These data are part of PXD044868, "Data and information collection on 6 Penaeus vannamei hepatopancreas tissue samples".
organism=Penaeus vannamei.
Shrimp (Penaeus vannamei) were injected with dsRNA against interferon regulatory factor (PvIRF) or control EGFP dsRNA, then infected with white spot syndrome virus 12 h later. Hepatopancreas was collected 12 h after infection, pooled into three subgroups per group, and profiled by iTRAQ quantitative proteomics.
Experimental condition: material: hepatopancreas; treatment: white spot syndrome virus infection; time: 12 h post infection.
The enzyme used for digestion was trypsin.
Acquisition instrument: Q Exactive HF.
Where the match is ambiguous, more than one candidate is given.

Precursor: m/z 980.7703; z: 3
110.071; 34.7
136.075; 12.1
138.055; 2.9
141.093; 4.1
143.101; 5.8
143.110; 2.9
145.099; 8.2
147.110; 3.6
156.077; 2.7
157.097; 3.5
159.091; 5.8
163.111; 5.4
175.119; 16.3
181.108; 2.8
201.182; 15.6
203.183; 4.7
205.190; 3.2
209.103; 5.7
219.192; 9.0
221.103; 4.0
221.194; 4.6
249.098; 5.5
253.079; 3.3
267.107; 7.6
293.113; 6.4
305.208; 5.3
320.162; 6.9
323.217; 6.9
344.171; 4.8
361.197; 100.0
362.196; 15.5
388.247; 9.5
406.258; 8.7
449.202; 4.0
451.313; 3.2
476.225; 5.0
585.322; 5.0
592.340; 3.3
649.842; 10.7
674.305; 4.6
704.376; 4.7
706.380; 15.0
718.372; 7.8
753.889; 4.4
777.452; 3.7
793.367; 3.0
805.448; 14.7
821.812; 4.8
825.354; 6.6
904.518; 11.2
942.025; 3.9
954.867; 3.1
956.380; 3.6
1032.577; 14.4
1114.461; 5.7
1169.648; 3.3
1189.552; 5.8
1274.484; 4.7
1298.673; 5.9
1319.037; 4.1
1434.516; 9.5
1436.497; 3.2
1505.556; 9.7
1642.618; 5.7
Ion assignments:
175.12,y1 +R
361.20,y2 +W
476.23,y3 +D
825.35,y6 +GYE
1114.46,y9 +GTM
1274.48,y10 +C[+57.0215]
1434.52,y11 +C[+57.0215]
1505.56,y12 +A
1642.62,y13 +H
821.81,y13 2+
954.87,y15 2+ +HE
406.26,b1 +[+304.2054]-T
592.34,b2 +W
706.38,b3 +N
805.45,b4 +V
904.52,b5 +V
1032.58,b6 +Q
1169.65,b7 +H
585.32,b7 2+
1298.67,b8 +E
649.84,b8 2+
718.37,b9 2+ +H
753.89,b10 2+ +A
344.17,y2-NH3
777.45,a4
181.11,internal HA-CO
209.10,internal HA
249.10,internal HE-H2O
267.11,internal HE
293.11,internal YE
110.07,Imm-H
136.08,Imm-Y
159.09,Imm-W
Best hit: [+304.2054]-TWNVVQHEHAC[+57.0215]C[+57.0215]GTMGYEDWR (confident, 99%)
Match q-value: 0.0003
Source protein: CD63 antigen (C7M84_004730, A0A423TJM1)